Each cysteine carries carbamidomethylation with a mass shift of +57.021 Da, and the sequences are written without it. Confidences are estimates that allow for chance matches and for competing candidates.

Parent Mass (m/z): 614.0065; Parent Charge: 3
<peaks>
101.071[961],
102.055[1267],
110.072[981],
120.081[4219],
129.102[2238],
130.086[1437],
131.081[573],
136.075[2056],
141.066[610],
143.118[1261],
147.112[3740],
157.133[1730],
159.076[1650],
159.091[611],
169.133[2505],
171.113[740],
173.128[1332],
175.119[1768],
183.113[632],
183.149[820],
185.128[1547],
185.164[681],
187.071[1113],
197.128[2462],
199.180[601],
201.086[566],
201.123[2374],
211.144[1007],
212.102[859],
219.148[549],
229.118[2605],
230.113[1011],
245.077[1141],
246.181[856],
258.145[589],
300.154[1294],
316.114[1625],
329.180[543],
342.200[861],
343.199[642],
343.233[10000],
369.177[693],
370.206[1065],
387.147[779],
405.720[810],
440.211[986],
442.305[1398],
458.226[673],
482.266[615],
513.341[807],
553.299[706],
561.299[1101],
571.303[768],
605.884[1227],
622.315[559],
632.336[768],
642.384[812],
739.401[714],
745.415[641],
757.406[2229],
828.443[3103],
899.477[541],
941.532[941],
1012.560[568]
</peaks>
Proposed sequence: LDIASAVSAALADEAVPVK (confidence 99%)
Mods: none | Calculated monoisotopic mass: 1838.9989 Da | Precursor error: -0.7 ppm | Matched intensity: 73% | Bonds covered: 13 of 18 | Observed mass: 1838.998 Da | Residues the ladder does not order: L1-D2, A4-A6, V7-S8, A12-D13
Peak labels:
102.055: immonium E
129.102: y_1-H2O+
130.086: y_1-NH3+
131.081: internal-AS-CO
141.066: internal-AS-H2O
143.118: internal-AV-CO
147.112: y_1+
157.133: internal-IA-CO
159.076: internal-AS
169.133: internal-VP-CO
171.113: internal-AV
185.128: internal-IA
187.071: internal-AD
197.128: internal-VP
201.086: internal-EA
201.123: a_2+
212.102: internal-ASA-H2O
229.118: b_2+
230.113: internal-ASA
245.077: internal-DE
246.181: y_2+
258.145: internal-SAV
300.154: internal-DIA
316.114: internal-ADE
329.180: internal-ASAV
342.200: b_3+
343.199: internal-IASA
343.233: y_3+
370.206: y_7-H2O++
405.720: y_8-H2O++
442.305: y_4+
482.266: b_5-H2O+
513.341: y_5+
553.299: b_6-H2O+
571.303: b_6+
642.384: y_6+
739.401: b_8-H2O+
757.406: b_8+
828.443: b_9+
899.477: b_10+
941.532: y_9+
1012.560: b_11+

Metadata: Digested with trypsin. Recorded with HCD fragmentation (instrument: Q Exactive HF).